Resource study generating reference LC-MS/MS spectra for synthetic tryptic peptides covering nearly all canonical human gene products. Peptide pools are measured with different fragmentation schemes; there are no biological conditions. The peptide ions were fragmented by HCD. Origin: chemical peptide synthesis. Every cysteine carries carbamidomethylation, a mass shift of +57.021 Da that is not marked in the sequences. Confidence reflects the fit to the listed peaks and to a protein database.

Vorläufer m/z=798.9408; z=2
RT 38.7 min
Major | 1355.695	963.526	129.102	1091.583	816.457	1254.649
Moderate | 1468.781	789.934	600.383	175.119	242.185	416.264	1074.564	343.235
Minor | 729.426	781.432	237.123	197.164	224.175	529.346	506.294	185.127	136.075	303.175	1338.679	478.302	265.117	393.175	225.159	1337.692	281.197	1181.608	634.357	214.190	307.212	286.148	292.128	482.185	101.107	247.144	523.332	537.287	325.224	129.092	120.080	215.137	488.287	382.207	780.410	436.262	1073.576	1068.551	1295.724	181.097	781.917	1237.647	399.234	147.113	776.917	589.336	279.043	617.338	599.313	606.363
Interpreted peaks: 175.119 y1, 303.175 y2, 416.264 y3, 529.346 y4, 600.383 y5, 729.426 y6, 816.457 y7, 963.526 y8, 1091.583 y9, 1254.649 y10, 1355.695 y11, 1468.781 y12, 242.185 b2, 343.235 b3, 506.294 b4, 634.357 b5, 781.432 b6, 1181.608 b10, 286.148 y2-NH3, 399.234 y3-NH3, 1073.576 y9-H2O, 1074.564 y9-NH3, 537.287 y9-H2O++, 1337.692 y11-H2O, 1338.679 y11-NH3, 224.175 b2-H2O, 225.159 b2-NH3, 325.224 b3-H2O, 488.287 b4-H2O, 382.207 b6-H2O++, 101.107 a1, 214.190 a2, 478.302 a4, 606.363 a5, 789.934 p-H2O++, 185.127 internal-AI, 215.137 internal-LT, 237.123 internal-TY-CO, 265.117 internal-TY, 292.128 internal-YQ, 393.175 internal-TYQ, 120.080 immonium F, 136.075 immonium Y
Peptide call: KLTYQFSEAILQR 99%
Formula: C73H117N19O21
Precursor mass error: -0.1 ppm
Observed mass: 1595.867 Da